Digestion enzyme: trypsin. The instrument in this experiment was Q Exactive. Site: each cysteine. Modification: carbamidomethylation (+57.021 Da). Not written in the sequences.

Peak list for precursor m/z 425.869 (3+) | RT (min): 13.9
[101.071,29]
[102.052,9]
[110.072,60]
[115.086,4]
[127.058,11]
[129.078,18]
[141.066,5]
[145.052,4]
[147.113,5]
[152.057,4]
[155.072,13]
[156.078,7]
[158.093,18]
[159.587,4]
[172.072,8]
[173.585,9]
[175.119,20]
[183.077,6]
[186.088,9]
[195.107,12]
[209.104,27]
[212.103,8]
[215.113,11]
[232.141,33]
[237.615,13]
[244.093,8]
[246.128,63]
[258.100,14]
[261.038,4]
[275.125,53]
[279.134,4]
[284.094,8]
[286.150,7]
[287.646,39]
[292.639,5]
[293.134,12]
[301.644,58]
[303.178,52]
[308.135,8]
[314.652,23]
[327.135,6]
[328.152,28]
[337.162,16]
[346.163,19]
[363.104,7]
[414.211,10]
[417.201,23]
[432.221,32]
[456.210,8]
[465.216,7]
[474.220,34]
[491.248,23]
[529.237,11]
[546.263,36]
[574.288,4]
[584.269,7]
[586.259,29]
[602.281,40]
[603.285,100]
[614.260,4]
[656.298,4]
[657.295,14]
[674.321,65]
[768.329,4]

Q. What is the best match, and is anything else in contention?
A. HHAAGQAGNEAGR (high)

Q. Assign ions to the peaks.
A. y6 (603.285); y7 (674.321); H immonium (110.072); b6++ (301.644); b2 (275.125); y3 (303.178); b6 (602.281); y5 (546.263); b5 (474.220); y2 (232.141); y4 (432.221); Q immonium (101.071); y6-NH3 (586.259); b3-H2O (328.152); b4++ (209.104); b4 (417.201); y1 (175.119); b3 (346.163); y1-NH3 (158.093); b7++ (337.162); y7-NH3 (657.295); b5++ (237.615); b6-NH3++ (293.134); y5-NH3 (529.237); y2-NH3 (215.113); y4-H2O (414.211); b3++ (173.585); internal-GQ (186.088); internal-GN (172.072); b5-H2O (456.210); internal-NE (244.093); y3-NH3 (286.150); b6-H2O (584.269); b6-H2O++ (292.639); b7-NH3 (656.298); a6 (574.288)

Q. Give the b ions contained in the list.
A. b2, b3, b4, b5, b6 and b7.